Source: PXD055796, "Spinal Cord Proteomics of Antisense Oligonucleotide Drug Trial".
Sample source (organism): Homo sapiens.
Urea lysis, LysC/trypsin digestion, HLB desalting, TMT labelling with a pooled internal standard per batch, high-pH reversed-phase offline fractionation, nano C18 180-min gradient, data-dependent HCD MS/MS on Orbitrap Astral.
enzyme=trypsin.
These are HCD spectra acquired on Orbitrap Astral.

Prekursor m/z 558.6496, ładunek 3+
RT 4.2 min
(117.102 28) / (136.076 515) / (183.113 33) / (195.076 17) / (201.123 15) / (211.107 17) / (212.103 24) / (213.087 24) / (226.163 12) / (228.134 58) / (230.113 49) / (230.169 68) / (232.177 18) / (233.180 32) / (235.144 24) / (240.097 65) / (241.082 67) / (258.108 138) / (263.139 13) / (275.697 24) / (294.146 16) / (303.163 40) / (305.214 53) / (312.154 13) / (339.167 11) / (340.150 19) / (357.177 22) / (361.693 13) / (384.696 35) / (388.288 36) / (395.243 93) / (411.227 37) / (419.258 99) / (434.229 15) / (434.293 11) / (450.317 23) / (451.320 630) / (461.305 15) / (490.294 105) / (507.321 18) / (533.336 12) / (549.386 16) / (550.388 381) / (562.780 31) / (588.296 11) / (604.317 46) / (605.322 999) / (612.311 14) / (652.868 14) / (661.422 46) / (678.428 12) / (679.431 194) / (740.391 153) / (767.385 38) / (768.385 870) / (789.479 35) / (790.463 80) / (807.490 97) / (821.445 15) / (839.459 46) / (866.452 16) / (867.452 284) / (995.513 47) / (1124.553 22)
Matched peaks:
451.320 y1 +K[TMTpro]
226.163 y1^2
550.388 y2 +V
275.697 y2^2
679.431 y3 +E
807.490 y4 +Q
419.258 b1 +[TMTpro]-N
490.294 b2 +A
605.322 b3 +D
768.385 b4 +Y
867.452 b5 +V
995.513 b6 +Q
1124.553 b7 +E
434.293 y1-NH3
661.422 y3-H2O
789.479 y4-H2O
790.463 y4-NH3
395.243 y4-H2O^2
588.296 b3-NH3
740.391 a4
839.459 a5
228.134 int(VQ)
230.113 int(QE-CO)
235.144 int(YV-CO)
240.097 int(QE-H2O)
258.108 int(QE)
263.139 int(YV)
339.167 int(VQE-H2O)
357.177 int(VQE)
136.076 Imm-Y
305.214 whole tag
Putative peptide: [TMTpro]-NADYVQEVK[TMTpro]
Confidence: 99%
PTMs: a TMTpro tag on the N-terminus and a TMTpro tag on K9
Chemical formula: C62[13C]14H122N14[15N]4O23
Theoretical neutral mass: 1672.9281 Da
Bonds covered: 8 of 8
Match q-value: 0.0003